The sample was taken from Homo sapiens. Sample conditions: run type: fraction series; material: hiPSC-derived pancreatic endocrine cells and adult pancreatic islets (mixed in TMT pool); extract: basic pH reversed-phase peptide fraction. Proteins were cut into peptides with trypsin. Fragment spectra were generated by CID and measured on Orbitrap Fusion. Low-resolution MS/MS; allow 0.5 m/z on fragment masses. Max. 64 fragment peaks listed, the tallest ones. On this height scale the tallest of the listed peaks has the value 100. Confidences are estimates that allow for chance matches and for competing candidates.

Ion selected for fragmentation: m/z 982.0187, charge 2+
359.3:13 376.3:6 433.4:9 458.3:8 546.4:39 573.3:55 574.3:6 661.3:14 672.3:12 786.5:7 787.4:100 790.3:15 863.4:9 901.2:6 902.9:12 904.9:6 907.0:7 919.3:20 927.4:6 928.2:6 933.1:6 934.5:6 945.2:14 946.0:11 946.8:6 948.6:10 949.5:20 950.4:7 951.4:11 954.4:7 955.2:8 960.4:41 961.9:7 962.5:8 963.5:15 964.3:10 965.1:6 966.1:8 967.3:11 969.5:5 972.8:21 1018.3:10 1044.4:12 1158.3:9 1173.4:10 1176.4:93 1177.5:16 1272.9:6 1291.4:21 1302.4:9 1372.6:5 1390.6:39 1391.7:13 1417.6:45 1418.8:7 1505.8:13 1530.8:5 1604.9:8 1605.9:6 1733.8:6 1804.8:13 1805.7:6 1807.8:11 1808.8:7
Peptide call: (tmt)-EVDVDGTVEEDLGK(tmt)
How sure: 0.99
Monoisotopic mass: 1962.0199 Da; Mass error: +1.5 ppm; Intensity explained: 68%; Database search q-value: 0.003; Protein: Endoplasmin (HSP90B1, P14625); Protein positions: 24-37; Organism: Homo sapiens; Cleavage: one end was not made by the enzyme
Fragment matches: b1 or y1-NH3 (359.3), y1 (376.3), y2 (433.4), b2 (458.3), y3 (546.4), b3 (573.3), b3 M+1 (574.3), y4 (661.3), b4 (672.3), b5 (787.4), y5 (790.3), y6 (919.3), b7-H2O (927.4), b7 (945.2), b7 M+1 (946.0), prec-H2O²⁺ (972.8), y7 (1018.3), b8 (1044.4), b9 (1173.4), y9 (1176.4), y9 M+1 (1177.5), y10 (1291.4), b10 (1302.4), y11-H2O (1372.6), y11 (1390.6), y11 M+1 (1391.7), b11 (1417.6), y12 (1505.8), b12 (1530.8), y13 (1604.9), y13 M+1 (1605.9)